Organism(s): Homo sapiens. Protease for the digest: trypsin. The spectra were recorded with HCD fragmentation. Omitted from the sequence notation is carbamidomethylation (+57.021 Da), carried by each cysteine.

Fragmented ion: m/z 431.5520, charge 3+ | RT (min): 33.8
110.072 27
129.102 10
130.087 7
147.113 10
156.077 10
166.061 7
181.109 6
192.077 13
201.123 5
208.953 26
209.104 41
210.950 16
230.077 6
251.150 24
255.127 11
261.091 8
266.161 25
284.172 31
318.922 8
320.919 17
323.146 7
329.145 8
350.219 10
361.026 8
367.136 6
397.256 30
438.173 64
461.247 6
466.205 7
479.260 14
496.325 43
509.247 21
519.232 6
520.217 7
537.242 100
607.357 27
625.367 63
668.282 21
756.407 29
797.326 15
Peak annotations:
* 147.11 = y1 +K
* 284.17 = y2 +H
* 397.26 = y3 +L
* 496.33 = y4 +V
* 625.37 = y5 +E
* 756.41 = y6 +M
* 209.10 = b2 +AH
* 323.15 = b3 +N
* 438.17 = b4 +D
* 537.24 = b5 +V
* 668.28 = b6 +M
* 797.33 = b7 +E
* 129.10 = y1-H2O
* 130.09 = y1-NH3
* 266.16 = y2-H2O
* 607.36 = y5-H2O
* 519.23 = b5-H2O
* 520.22 = b5-NH3
* 181.11 = a2
* 509.25 = a5
* 230.08 = ND internal
* 251.15 = LH internal
* 261.09 = ME internal
* 329.15 = NDV internal
* 350.22 = VLH internal
* 367.14 = HND internal
* 466.21 = HNDV internal
* 479.26 = EVLH internal
* 110.07 = imm(H)
Assignment: AHNDVMEVLHK
ID confidence: 99%
Alternatives: none
Theoretical neutral mass: 1291.6343 Da
Precursor error: -0.1 ppm
Backbone bonds with an ion: 9 of 10
Precursor neutral mass: 1291.634 Da
Residues whose order the peaks leave open: A1-H2